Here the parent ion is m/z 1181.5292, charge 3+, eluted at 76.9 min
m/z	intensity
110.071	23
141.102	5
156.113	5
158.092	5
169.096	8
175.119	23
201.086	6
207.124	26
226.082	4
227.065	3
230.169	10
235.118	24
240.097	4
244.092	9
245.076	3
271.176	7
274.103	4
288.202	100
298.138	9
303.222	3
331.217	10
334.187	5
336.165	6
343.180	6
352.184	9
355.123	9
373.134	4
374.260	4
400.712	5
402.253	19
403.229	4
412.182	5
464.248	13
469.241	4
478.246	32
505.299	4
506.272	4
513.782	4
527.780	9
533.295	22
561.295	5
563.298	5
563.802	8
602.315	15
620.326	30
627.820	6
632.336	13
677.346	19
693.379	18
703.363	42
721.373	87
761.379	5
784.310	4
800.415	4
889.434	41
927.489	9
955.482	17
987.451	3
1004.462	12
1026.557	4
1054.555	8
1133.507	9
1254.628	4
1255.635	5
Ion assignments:
immonium H: 110.07
int PA-CO: 141.10
y(1)-NH3: 158.09
int PA: 169.10
y(1): 175.12
int AE: 201.09
int PH-CO: 207.12
int EN-H2O: 226.08
int DE-H2O: 227.07
intact tag: 230.17
int PH: 235.12
int EN: 244.09
int DE: 245.08
y(2)-NH3: 271.18
int SAD: 274.10
y(2): 288.20
int AEP: 298.14
a(1): 303.22
b(1): 331.22
int PHV: 334.19
int TPH: 336.17
int ENE-H2O: 355.12
int ENE: 373.13
a(2): 374.26
b(2): 402.25
y(3): 403.23
int PAEN: 412.18
b(7)-H2O++: 469.24
b(7)++: 478.25
a(3): 505.30
b(8)++: 527.78
b(3): 533.30
y(5): 561.30
b(9)++: 563.30
b(4)-H2O: 602.32
b(4): 620.33
b(10)++: 627.82
y(6): 632.34
a(5): 693.38
b(5)-H2O: 703.36
b(5): 721.37
y(7): 761.38
b(6)-H2O: 800.42
y(9): 889.43
a(7): 927.49
b(7): 955.48
y(10): 1004.46
a(8): 1026.56
b(8): 1054.56
y(11): 1133.51
b(10): 1254.63
b(10) M+1: 1255.64
Proposed peptide: [+229.1629]-TAMSTPHVAEPAENEQDEQDEN[+0.9840]GAEASADLR
Match confidence: near certain, 99%
Modifications: a TMT 6/10/11-plex tag on the N-terminus and deamidation on N22
Chemical formula: C140[13C]4H225N40[15N]O61S
Error: +1.9 ppm
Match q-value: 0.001
Organism: Homo sapiens
Measured neutral mass: 3541.566 Da

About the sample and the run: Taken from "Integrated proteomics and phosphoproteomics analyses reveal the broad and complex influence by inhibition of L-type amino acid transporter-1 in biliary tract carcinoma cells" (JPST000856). This sample is of Homo sapiens origin. Experimental condition: strain: KKU-100; material: biliary tract cancer cells; extract: whole proteome. Proteolysis: trypsin. Instrument = Q Exactive.